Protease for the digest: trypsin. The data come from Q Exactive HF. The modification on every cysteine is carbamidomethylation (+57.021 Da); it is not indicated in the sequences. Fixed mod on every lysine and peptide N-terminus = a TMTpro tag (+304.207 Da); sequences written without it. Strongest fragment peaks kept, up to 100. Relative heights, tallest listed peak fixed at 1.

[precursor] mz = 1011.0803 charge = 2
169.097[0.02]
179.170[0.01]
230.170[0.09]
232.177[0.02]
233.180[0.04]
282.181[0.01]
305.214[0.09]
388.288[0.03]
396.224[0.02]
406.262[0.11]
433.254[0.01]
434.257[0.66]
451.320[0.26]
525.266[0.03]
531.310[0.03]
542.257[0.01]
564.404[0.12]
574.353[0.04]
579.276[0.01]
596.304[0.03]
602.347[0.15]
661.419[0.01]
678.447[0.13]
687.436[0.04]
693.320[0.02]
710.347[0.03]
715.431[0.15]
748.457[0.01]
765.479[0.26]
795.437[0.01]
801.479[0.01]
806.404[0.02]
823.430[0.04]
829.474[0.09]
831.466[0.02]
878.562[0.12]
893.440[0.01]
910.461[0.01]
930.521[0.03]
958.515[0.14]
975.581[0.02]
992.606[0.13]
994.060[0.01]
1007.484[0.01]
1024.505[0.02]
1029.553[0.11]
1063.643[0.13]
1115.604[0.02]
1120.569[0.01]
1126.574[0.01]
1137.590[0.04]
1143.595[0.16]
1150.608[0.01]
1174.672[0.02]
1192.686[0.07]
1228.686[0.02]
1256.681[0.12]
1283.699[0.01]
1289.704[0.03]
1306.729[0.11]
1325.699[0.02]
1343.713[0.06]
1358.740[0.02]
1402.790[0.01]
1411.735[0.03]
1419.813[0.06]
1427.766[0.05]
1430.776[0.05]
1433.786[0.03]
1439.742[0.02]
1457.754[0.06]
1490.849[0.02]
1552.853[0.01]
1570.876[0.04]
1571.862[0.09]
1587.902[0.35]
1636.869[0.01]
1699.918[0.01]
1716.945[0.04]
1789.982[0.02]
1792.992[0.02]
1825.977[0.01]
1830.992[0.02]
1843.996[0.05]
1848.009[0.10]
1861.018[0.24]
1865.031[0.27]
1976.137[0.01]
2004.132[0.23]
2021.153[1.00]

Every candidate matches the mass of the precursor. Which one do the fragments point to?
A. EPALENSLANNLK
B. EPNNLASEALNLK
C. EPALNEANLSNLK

EPALNEANLSNLK, choice C.

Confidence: firm
Annotated peaks:
int(PA) 169.097
int(PAL) 282.181
intact tag 305.214
int(PALN) 396.224
a1 406.262
b1 434.257
y1 451.320
int(PALNE) 525.266
b2 531.310
y2 564.404
a3 574.353
int(PALNEA) 596.304
b3 602.347
y3-NH3 661.419
y3 678.447
a4 687.436
b4 715.431
y4-NH3 748.457
y4 765.479
a5 801.479
b5 829.474
y5 878.562
a6 930.521
b6 958.515
y6-NH3 975.581
y6 992.606
b7 1029.553
y7 1063.643
a8 1115.604
b8-NH3 1126.574
b8 1143.595
y8-H2O 1174.672
y8 1192.686
a9 1228.686
b9 1256.681
y9-NH3 1289.704
y9 1306.729
b10-H2O 1325.699
b10 1343.713
y10-NH3 1402.790
y10 1419.813
b11-H2O 1439.742
b11 1457.754
y11 1490.849
y12-NH3 1570.876
y12 1587.902
p 2021.153